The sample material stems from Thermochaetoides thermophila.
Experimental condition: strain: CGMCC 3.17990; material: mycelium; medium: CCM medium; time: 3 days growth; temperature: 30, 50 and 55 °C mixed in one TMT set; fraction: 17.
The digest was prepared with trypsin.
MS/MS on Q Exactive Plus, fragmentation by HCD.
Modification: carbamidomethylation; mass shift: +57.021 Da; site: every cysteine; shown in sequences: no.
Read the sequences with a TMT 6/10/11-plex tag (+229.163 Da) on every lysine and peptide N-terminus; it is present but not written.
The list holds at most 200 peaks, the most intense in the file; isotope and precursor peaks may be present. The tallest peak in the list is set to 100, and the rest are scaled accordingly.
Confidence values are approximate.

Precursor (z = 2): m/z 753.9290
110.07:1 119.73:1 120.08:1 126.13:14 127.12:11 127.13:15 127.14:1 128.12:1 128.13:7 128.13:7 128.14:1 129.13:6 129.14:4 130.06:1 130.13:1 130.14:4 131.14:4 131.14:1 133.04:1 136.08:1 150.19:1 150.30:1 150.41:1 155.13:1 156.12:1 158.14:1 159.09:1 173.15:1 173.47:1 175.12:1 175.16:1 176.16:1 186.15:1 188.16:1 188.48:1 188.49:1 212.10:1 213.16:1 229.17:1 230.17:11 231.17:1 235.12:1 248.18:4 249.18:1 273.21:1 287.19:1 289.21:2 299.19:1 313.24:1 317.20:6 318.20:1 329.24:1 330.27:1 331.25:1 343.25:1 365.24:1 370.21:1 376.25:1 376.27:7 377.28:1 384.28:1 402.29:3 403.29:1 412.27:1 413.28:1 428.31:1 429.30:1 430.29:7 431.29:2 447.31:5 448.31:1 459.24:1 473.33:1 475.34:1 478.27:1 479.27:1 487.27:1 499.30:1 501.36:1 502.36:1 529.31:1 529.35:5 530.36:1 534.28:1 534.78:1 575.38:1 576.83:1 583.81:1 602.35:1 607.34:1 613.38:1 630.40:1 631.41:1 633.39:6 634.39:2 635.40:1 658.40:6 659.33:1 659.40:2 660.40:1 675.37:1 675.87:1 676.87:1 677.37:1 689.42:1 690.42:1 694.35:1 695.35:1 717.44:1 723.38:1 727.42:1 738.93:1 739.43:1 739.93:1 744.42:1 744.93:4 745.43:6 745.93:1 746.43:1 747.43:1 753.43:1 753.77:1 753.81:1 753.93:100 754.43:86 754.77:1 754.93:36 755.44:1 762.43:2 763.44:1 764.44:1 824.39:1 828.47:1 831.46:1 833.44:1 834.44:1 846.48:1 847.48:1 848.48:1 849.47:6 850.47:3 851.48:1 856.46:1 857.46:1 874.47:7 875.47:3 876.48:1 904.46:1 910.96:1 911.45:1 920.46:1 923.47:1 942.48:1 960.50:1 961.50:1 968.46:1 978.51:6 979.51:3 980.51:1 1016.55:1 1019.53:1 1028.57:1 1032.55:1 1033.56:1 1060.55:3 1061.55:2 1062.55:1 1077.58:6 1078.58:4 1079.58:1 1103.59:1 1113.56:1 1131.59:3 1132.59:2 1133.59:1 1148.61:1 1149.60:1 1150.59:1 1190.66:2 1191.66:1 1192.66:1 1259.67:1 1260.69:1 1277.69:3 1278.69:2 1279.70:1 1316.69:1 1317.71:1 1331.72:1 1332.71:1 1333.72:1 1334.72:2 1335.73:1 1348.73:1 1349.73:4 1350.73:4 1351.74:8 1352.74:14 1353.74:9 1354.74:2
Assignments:
y1 +K: 376.27
y2 +A: 447.31
y3 +W: 633.39
y4 +E: 762.43
y5 +S: 849.47
y6 +E: 978.51
y7 +V: 1077.58
y8 +I: 1190.66
b1 +S: 317.20
b2 +I: 430.29
b3 +V: 529.35
b4 +E: 658.40
b5 +S: 745.43
b6 +E: 874.47
b7 +W: 1060.55
b8 +A: 1131.59
y2-H2O: 429.30
y4-H2O: 744.42
y5-H2O: 831.46
y6-H2O: 960.50
b2-H2O: 412.27
b5-H2O: 727.42
b6-H2O: 856.46
a1: 289.21
a2: 402.29
a3: 501.36
a4: 630.40
a5: 717.44
a6: 846.48
a7: 1032.55
a8: 1103.59
prec-H2O++: 744.93
prec++: 753.93
internal IV: 213.16
imm. W: 159.09
whole tag: 230.17
tag reporter: 126.13
tag reporter: 127.12
tag reporter: 127.13
tag reporter: 127.14
tag reporter: 128.12
tag reporter: 128.13
tag reporter: 128.13
tag reporter: 128.14
tag reporter: 129.13
tag reporter: 129.14
tag reporter: 130.13
tag reporter: 130.14
tag reporter: 131.14
tag reporter: 131.14
whole tag isotope: 231.17
b1 isotope: 318.20
y1 isotope: 377.28
a2 isotope: 403.29
b2-H2O isotope: 413.28
b2 isotope: 431.29
y2 isotope: 448.31
a3 isotope: 502.36
b3 isotope: 530.36
a4 isotope: 631.41
y3 isotope: 634.39
y3 2nd isotope: 635.40
b4 isotope: 659.40
b4 2nd isotope: 660.40
b5 isotope: 746.43
b5 2nd isotope: 747.43
prec++ isotope: 754.43
prec++ 2nd isotope: 754.93
prec++ 3rd isotope: 755.44
y4 isotope: 763.44
y4 2nd isotope: 764.44
a6 isotope: 847.48
y5 isotope: 850.47
b6-H2O isotope: 857.46
b6 isotope: 875.47
b6 2nd isotope: 876.48
y6-H2O isotope: 961.50
y6 isotope: 979.51
y6 2nd isotope: 980.51
a7 isotope: 1033.56
b7 isotope: 1061.55
b7 2nd isotope: 1062.55
y7 isotope: 1078.58
y7 2nd isotope: 1079.58
b8 isotope: 1132.59
b8 2nd isotope: 1133.59
y8 isotope: 1191.66
y8 2nd isotope: 1192.66
Candidate: SIVESEWAK [99%]
Mods: only the fixed ones
Error: -4.0 ppm
Share of listed intensity explained: 83%
Bonds covered: 8 of 8
Precursor neutral mass: 1505.843 Da
Stretches of unproven order: none